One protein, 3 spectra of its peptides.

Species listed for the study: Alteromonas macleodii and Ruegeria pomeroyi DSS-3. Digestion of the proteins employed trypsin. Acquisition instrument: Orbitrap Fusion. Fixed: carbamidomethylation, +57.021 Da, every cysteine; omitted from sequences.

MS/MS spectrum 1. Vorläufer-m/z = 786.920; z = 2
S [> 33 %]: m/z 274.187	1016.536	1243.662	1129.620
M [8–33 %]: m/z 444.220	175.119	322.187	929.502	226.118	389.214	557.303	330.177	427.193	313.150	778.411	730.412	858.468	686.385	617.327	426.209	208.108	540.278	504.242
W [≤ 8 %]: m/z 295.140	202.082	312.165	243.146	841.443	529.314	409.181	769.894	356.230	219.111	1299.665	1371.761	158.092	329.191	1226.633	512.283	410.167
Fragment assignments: y1 +R at 175.119; y2 +V at 274.187; y3 +D at 389.214; y4 +D at 504.242; y5 +I at 617.327; y6 +L at 730.412; y7 +Q at 858.468; y8 +A at 929.502; y9 +S at 1016.536; y10 +I at 1129.620; y11 +N at 1243.662; y12 +K at 1371.761; y12²⁺ at 686.385; b2 +SN at 202.082; b3 +K at 330.177; b4 +N at 444.220; b5 +I at 557.303; y1-NH3 at 158.092; y7-NH3 at 841.443; y11-NH3 at 1226.633; b3-H2O at 312.165; b3-NH3 at 313.150; b4-H2O at 426.209; b4-NH3 at 427.193; b5-NH3 at 540.278; p-NH3²⁺ at 778.411; internal-NK at 243.146; internal-KNI at 356.230
Peptide candidates:
#1 SNKNISAQLIDDVR (confident)

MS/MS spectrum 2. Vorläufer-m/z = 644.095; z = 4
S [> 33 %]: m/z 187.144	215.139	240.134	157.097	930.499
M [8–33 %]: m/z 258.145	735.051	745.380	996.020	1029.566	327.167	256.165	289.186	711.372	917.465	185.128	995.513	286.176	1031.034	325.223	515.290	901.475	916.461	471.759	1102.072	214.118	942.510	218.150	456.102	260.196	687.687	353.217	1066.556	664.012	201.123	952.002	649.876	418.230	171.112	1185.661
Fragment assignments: y2 +AK at 218.150; y3 +A at 289.186; y4 +E at 418.230; y7 +NNV at 745.380; y9 +GK at 930.499; y10 +V at 1029.566; y10²⁺ at 515.290; y12 +GV at 1185.661; y13²⁺ +L at 649.876; y17²⁺ at 901.475; y18²⁺ +T at 952.002; y19²⁺ +S at 995.513; y19³⁺ at 664.012; y20²⁺ +A at 1031.034; y20³⁺ at 687.687; y21²⁺ +A at 1066.556; y21³⁺ at 711.372; y22²⁺ +A at 1102.072; y22³⁺ at 735.051; b2 +GV at 157.097; b3 +T at 258.145; y2-NH3 at 201.123; b3-H2O at 240.134; b4-H2O at 353.217; internal-LG at 171.112; internal-LA at 185.128; internal-TL-CO at 187.144; internal-NV at 214.118; internal-TL at 215.139; internal-LAA at 256.165; internal-TLA at 286.176; y19²⁺ iso1 at 996.020
Peptide candidates:
#1 GVTLAAASTMEKDLGVVGKNNVEAAK (confident)

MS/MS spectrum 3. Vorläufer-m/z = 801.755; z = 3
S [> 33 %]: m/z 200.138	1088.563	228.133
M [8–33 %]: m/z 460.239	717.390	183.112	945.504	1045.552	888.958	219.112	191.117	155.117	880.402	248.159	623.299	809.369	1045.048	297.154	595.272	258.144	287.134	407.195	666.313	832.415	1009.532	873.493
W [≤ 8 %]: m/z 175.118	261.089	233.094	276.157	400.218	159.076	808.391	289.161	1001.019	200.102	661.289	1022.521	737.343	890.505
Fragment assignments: y2 +EK at 276.157; y3 +M at 407.195; y5 +ST at 595.272; y6 +A at 666.313; y7 +A at 737.343; y8 +A at 808.391; y10 +TL at 1022.521; y14²⁺ at 717.390; y16²⁺ +DD at 832.415; y17²⁺ +I at 888.958; y18²⁺ +L at 945.504; y19²⁺ +Q at 1009.532; y20²⁺ +A at 1045.048; y21²⁺ +S at 1088.563; b2 +NI at 228.133; y2-H2O at 258.144; y19-NH3²⁺ at 1001.019; b3-H2O at 297.154; a2 at 200.138; internal-SA at 159.076; internal-AQ at 200.102; internal-TM at 233.094; internal-ME at 261.089; internal-SAQ at 287.134; internal-ISAQ at 400.218; y20²⁺ iso1 at 1045.552
Peptide candidates:
#1 NISAQLIDDVRGVTLAAASTMEK (confident)

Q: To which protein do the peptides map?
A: Large ribosomal subunit protein uL18 (rplR, Q5LW42, Ruegeria pomeroyi).

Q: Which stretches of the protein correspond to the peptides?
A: SNKNISAQLIDDVR (35-48), NISAQLIDDVRGVTLAAASTMEK (38-60), GVTLAAASTMEKDLGVVGKNNVEAAK (49-74).

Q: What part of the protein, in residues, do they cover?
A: 40 of its 119 residues (34%).